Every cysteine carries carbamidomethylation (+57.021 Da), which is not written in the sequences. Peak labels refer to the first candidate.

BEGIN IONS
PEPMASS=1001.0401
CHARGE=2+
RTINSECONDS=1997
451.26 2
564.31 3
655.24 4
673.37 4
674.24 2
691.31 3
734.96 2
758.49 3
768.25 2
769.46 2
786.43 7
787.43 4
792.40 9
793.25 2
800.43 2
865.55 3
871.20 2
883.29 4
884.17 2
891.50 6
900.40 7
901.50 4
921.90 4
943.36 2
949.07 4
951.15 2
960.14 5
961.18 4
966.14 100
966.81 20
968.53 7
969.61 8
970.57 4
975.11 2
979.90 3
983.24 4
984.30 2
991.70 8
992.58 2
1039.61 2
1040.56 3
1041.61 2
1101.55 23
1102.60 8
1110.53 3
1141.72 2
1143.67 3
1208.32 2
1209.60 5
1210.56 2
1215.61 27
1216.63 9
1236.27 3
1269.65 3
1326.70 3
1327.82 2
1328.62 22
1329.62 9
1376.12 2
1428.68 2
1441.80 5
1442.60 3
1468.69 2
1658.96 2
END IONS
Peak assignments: 691.31 (y7); 792.40 (y8 +T); 891.50 (y9 +V); 1101.55 (y11 +PI); 1215.61 (y12 +N); 1328.62 (y13 +I); 1441.80 (y14 +I); 865.55 (y17^2 +AGC); 786.43 (b8); 900.40 (b9 +N); 1110.53 (b11 +PI); 1209.60 (b12 +V); 655.24 (b7-H2O); 758.49 (a8); 787.43 (b8 13C); 793.25 (y8 13C); 901.50 (b9 13C); 1102.60 (y11 13C); 1210.56 (b12 13C); 1216.63 (y12 13C); 1329.62 (y13 13C)
Top candidate: SALAGCIINPIVTSDASIAK (0.99)
Modifications: only the fixed ones
Chemical formula: C86H149N23O29S
Explained intensity: 40%
Cleavages seen: 8 of 19
Observed mass: 2000.066 Da
Residues whose order the peaks leave open: S1-L3, A4-C6, P10-I11, S14-K20

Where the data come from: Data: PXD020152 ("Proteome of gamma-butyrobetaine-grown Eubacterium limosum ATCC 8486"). The sample was obtained from Eubacterium limosum. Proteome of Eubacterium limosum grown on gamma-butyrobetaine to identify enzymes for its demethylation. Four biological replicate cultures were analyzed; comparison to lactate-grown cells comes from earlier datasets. Recorded for this sample: strain: ATCC 8486; genome: CP019962.1; material: cells; treatment: gamma-butyrobetaine as growth substrate; dose: 50 mM; medium: defined anaerobic low salt medium. Proteins were proteolysed with trypsin. Spectra from Orbitrap Fusion. Fragments were measured at unit resolution, so match them within 0.5 m/z.